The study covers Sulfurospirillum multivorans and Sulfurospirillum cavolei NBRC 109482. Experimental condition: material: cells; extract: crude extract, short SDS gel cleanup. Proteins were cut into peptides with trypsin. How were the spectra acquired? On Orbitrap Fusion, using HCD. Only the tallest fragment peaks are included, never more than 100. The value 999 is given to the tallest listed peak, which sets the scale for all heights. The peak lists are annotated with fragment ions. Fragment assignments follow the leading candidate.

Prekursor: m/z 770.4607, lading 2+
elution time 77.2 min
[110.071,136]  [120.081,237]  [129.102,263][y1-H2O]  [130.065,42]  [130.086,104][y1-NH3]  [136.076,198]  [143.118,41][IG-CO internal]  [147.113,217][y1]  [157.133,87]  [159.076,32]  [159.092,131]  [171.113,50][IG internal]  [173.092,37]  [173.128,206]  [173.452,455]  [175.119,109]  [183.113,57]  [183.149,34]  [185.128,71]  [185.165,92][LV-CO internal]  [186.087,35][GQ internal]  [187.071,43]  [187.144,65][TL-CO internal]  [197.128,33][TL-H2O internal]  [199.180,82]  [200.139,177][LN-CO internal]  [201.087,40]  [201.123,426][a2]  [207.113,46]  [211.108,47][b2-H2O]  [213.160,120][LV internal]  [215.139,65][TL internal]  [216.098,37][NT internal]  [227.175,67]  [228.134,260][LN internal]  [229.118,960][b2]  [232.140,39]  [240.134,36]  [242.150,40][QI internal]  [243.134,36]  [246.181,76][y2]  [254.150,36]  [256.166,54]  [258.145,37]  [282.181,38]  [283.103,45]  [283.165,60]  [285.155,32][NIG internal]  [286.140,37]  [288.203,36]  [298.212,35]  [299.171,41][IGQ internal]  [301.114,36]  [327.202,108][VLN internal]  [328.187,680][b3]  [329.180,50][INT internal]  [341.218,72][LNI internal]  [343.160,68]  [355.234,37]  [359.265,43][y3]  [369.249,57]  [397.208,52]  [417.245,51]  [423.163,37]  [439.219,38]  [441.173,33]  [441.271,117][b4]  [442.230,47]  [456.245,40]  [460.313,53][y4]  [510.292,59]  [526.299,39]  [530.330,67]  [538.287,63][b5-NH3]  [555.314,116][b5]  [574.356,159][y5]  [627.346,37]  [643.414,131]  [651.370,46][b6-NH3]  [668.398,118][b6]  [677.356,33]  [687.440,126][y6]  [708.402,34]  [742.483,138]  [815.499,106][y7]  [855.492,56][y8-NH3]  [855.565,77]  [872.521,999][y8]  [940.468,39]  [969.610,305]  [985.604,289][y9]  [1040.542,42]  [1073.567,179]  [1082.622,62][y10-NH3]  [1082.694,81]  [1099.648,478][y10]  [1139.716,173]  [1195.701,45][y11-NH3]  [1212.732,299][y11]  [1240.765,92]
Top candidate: DLVLNIGQINTLVK (99%)
Formula: C69H122N18O21
Share of listed intensity explained: 61%
Bond coverage: 12 of 13
Source protein: Flagellar biosynthesis protein FlhA (flhA, A0AA86AM47)
Organism: Sulfurospirillum multivorans
Neutral mass: 1538.907 Da
Residues whose order the peaks leave open: D1-L2
Probably co-isolated: EGNTGINLVLLIER, 2+, precursor 770.94. Ions: 175.119 y1, 187.071 b2, 301.114 b3, 417.245 y3, 530.330 y4, 643.414 y5, 742.483 y6, 855.565 y7, 969.610 y8, 1082.694 y9, 1139.716 y10, 1240.765 y11